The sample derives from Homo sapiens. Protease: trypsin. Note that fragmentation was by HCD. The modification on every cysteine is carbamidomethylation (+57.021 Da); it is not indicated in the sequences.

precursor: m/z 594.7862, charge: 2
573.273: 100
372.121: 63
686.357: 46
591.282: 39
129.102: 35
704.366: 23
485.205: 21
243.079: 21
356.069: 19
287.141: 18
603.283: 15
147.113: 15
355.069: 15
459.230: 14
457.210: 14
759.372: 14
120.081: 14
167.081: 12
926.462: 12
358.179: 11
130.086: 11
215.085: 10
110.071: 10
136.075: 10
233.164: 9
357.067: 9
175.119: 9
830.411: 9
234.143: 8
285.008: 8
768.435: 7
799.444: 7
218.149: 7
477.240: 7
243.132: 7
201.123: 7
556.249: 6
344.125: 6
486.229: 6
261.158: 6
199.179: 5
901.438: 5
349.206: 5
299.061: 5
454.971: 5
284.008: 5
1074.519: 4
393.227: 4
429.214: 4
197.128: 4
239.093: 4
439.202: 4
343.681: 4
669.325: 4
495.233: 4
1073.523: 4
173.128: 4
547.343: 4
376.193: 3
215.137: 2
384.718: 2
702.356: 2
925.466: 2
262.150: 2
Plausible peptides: {"[-17.0265]-QMELLNTNSR": 0.99}
Molecular formula: C48H81N15O18S | Calculated monoisotopic mass: 1187.5605 Da | Mass error: -2.2 ppm | Backbone bonds with an ion: 8 of 9 | Protein match: Ethanolamine-phosphate phospho-lyase (ETNPPL, Q8TBG4) | Position in protein: 73-82 | Protein's organism: Homo sapiens | Measured neutral mass: 1187.558 Da | Order not fixed by the main ion series: Q1-M2
Fragment annotation:
573.273: 100 = y5-H2O
372.121: 63 = b3
686.357: 46 = y6-H2O
591.282: 39 = y5
129.102: 35 = ?
704.366: 23 = y6
485.205: 21 = b4
243.079: 21 = b2
356.069: 19 = ?
287.141: 18 = y5-H2O^2+
603.283: 15 = ?
147.113: 15 = ?
355.069: 15 = ?
459.230: 14 = y4-H2O
457.210: 14 = a4
759.372: 14 = ?
120.081: 14 = ?
167.081: 12 = ?
926.462: 12 = ?
358.179: 11 = y3-H2O
130.086: 11 = ?
215.085: 10 = a2
110.071: 10 = ?
136.075: 10 = ?
233.164: 9 = ?
357.067: 9 = ?
175.119: 9 = y1
830.411: 9 = ?
234.143: 8 = ?
285.008: 8 = ?
768.435: 7 = ?
799.444: 7 = y7-H2O
218.149: 7 = ?
477.240: 7 = y4
243.132: 7 = int(EL)
201.123: 7 = ?
556.249: 6 = ?
344.125: 6 = a3
486.229: 6 = ?
261.158: 6 = ?
199.179: 5 = ?
901.438: 5 = ?
349.206: 5 = ?
299.061: 5 = ?
454.971: 5 = ?
284.008: 5 = ?
1074.519: 4 = ?
393.227: 4 = ?
429.214: 4 = ?
197.128: 4 = ?
239.093: 4 = ?
439.202: 4 = ?
343.681: 4 = y6-H2O^2+
669.325: 4 = ?
495.233: 4 = ?
1073.523: 4 = ?
173.128: 4 = ?
547.343: 4 = ?
376.193: 3 = y3
215.137: 2 = int(EL-CO)
384.718: 2 = ?
702.356: 2 = ?
925.466: 2 = ?
262.150: 2 = y2